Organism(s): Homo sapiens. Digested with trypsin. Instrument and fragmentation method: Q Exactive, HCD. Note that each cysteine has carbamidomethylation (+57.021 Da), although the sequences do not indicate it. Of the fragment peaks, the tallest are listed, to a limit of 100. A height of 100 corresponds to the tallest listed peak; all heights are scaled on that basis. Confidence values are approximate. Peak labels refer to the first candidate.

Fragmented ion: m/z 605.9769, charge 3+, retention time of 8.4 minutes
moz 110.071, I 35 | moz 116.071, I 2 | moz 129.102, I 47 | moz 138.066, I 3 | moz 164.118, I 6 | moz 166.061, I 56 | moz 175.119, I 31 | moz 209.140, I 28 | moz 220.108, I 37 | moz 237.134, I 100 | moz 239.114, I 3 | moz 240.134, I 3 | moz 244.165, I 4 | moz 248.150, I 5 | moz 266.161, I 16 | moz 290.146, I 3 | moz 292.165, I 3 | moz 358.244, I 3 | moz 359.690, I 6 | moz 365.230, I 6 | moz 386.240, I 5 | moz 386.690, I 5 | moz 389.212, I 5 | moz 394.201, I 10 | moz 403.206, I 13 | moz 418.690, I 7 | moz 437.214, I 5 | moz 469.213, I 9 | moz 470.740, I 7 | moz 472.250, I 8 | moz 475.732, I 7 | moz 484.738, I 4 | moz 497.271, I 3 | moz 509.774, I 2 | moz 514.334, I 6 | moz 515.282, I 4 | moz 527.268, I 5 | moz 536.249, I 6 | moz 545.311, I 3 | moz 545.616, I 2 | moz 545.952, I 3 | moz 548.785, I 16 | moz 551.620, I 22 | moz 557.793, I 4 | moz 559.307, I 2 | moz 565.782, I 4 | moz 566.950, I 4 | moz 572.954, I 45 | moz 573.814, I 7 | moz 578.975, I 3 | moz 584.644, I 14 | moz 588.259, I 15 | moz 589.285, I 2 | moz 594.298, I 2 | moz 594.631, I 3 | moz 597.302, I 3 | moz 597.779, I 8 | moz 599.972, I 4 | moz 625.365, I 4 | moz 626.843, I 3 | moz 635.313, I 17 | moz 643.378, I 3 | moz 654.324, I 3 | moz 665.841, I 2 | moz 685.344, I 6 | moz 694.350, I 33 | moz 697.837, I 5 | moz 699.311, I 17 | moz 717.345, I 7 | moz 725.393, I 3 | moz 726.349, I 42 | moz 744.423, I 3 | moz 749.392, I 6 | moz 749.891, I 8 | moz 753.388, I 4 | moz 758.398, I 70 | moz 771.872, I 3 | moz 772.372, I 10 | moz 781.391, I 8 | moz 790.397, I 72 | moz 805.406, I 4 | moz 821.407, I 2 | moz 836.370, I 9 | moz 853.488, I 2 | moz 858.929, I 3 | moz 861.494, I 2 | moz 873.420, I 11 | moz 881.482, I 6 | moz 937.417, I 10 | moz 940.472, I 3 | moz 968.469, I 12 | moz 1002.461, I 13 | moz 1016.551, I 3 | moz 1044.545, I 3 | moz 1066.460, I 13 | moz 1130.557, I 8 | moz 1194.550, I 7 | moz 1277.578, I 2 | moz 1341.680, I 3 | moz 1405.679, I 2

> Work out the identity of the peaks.
y1 +R 175.119
y2 +D 290.146
y3 +V 389.212
y4 +M(ox) 536.249
y5 +Y 699.311
y6 +H 836.370
y6(2+) 418.690
y7 +T 937.417
y7(2+) 469.213
y8 +E 1066.460
y9 +K 1194.550
y9(2+) 597.779
y10(2+) +I 654.324
y11(2+) +S 697.837
y12(2+) +G 726.349
y13(2+) +K 790.397
y13(3+) 527.268
y14(2+) +H 858.929
y14(3+) 572.954
b2 +VH 237.134
b3 +K 365.230
b10(2+) 559.307
b14(2+) 821.407
y4-64 472.250
y5-64 635.313
y6-64 772.372
y6-64(2+) 386.690
y7-64 873.420
y7-64(2+) 437.214
y8-64 1002.461
y9-64 1130.557
y9-64(2+) 565.782
y11-64(2+) 665.841
y12-64(2+) 694.350
y12-18(2+) 717.345
y13-64(2+) 758.398
y13-18(2+) 781.391
b8-18 861.494
a2 209.140
prec-64(3+) 584.644
prec-18(3+) 599.972
KGSI internal 386.240
immonium H 110.071

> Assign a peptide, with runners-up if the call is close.
VHKGSIKETHYM(ox)VDR - 99%